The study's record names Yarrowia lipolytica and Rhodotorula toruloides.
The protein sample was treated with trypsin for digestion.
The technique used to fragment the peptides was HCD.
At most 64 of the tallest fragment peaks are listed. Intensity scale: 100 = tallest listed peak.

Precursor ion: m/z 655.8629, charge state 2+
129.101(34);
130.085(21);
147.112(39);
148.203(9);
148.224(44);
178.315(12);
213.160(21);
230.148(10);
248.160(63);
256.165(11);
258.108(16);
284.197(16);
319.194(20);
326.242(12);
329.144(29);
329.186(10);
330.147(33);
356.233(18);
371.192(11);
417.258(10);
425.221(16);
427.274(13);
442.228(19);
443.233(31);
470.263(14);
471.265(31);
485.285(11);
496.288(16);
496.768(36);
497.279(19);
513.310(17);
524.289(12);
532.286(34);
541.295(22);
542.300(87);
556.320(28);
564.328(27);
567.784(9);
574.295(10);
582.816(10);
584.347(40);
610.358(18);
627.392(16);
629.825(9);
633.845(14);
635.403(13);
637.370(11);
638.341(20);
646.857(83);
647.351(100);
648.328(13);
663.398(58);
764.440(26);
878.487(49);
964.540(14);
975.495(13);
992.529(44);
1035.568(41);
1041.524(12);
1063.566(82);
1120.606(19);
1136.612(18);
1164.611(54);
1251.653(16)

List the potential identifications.
- RIFFVTNNATK | secure

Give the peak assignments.
ion	m/z
y1-18	129.101
y1-17	130.085
y1	147.112
y2-18	230.148
y2	248.160
y3	319.194
b3	417.258
b8^2+	496.768
b9^2+	532.286
b4	564.328
b10-17^2+	574.295
b10^2+	582.816
a5	635.403
prec-18^2+	646.857
prec-17^2+	647.351
y6	648.328
b5	663.398
b6	764.440
b7	878.487
b8-17	975.495
b8	992.529
a9	1035.568
y9	1041.524
b9	1063.566
y10-18	1136.612
b10	1164.611

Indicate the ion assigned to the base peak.
Peak m/z 647.351 -> prec-17^2+: the whole peptide after loss of ammonia.

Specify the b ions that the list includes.
b3, b4, b5, b6, b7, b8, b9 and b10.